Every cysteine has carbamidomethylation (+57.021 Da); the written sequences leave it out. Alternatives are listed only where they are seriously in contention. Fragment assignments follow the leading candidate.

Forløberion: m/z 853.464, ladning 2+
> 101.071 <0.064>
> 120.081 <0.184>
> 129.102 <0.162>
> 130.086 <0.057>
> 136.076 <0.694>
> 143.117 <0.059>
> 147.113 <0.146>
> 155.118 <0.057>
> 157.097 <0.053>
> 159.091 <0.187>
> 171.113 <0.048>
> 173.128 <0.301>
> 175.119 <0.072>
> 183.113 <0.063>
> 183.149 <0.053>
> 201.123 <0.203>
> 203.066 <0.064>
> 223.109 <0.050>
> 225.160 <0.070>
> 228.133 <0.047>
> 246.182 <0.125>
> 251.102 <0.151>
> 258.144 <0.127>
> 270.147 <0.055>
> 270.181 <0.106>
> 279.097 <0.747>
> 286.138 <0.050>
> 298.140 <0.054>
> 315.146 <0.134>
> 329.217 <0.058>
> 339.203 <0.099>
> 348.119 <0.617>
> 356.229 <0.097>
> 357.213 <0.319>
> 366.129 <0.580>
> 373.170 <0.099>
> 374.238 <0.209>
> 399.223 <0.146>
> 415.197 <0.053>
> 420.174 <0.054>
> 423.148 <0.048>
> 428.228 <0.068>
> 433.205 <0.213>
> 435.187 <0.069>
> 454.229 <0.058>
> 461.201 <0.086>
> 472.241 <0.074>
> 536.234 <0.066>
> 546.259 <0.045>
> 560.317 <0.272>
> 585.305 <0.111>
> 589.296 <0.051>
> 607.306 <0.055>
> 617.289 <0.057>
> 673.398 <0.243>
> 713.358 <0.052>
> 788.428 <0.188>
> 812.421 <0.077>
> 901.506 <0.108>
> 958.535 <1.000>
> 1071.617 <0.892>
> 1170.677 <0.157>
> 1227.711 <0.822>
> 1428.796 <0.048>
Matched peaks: 147.113 y1, 246.182 y2, 374.238 y3, 560.317 y4, 673.398 y5, 788.428 y6, 901.506 y7, 958.535 y8, 1071.617 y9, 1170.677 y10, 1227.711 y11, 279.097 b2, 366.129 b3, 536.234 b5, 129.102 y1-H2O, 130.086 y1-NH3, 356.229 y3-H2O, 357.213 y3-NH3, 348.119 b3-H2O, 461.201 b4-H2O, 617.289 b6-H2O, 251.102 a2, 143.117 internal IG-CO, 157.097 internal GV, 171.113 internal IG, 173.128 internal SI-CO, 183.113 internal SI-H2O, 201.123 internal SI, 203.066 internal DS, 228.133 internal QV, 258.144 internal SIG, 270.181 internal IGV, 286.138 internal GLD, 315.146 internal WQ, 373.170 internal DSIG, 399.223 internal IGLD, 415.197 internal DLW, 428.228 internal LWQ, 101.071 immonium Q, 136.076 immonium Y, 159.091 immonium W
Putative peptide: YDSIGVIGLDLWQVK
Posterior probability: 99%
Modified residues: none | Molecular formula: C80H124N18O23 | Matched intensity: 85% | Backbone bonds with an ion: 13 of 14

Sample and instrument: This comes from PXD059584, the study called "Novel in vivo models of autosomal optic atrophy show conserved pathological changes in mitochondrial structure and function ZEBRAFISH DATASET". The sample comes from Danio rerio. Sample conditions: material: larval heads. Enzymatic digestion was performed using trypsin. The experiment used Q Exactive as its mass spectrometer. Peaks come from MaxQuant's processed lists, in which most multiply charged fragments are given as 1+.